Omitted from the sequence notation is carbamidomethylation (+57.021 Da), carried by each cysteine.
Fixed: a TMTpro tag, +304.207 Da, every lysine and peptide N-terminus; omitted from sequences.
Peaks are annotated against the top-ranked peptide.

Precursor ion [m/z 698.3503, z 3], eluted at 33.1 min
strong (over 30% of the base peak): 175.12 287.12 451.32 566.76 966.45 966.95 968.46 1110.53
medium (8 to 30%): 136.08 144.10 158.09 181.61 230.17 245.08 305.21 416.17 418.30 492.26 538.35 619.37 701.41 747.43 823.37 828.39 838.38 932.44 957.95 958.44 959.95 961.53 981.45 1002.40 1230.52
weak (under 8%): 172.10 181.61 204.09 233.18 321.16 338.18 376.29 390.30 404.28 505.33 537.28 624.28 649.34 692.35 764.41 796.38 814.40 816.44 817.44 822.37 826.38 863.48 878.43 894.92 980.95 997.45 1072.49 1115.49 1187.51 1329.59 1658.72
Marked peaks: y1 at 175.12; y2 at 338.18; y4 at 537.28; y6 at 796.38; y8 at 997.45; y9 at 1110.53; y10^2+ at 624.28; y14^2+ at 838.38; b1 at 418.30; b2 at 505.33; b3 at 619.37; b4 at 747.43; y1-NH3 at 158.09; y2-NH3 at 321.16; y10-NH3 at 1230.52; y11-NH3 at 1329.59; y14-NH3 at 1658.72; a1 at 390.30; p-H2O^3+ at 692.35; Imm-Y at 136.08; tag ion at 305.21
Top hit: ISNQVDLSNVCAQYR, carrying a sodium ion in place of a proton (+21.982 Da) at an undetermined site
How sure: 90%
Measured neutral mass: 2092.029 Da

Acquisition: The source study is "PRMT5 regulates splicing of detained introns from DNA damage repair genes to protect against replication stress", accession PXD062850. Source species: Homo sapiens. The digestion used trypsin. Fragment spectra were generated by HCD and measured on Orbitrap Eclipse.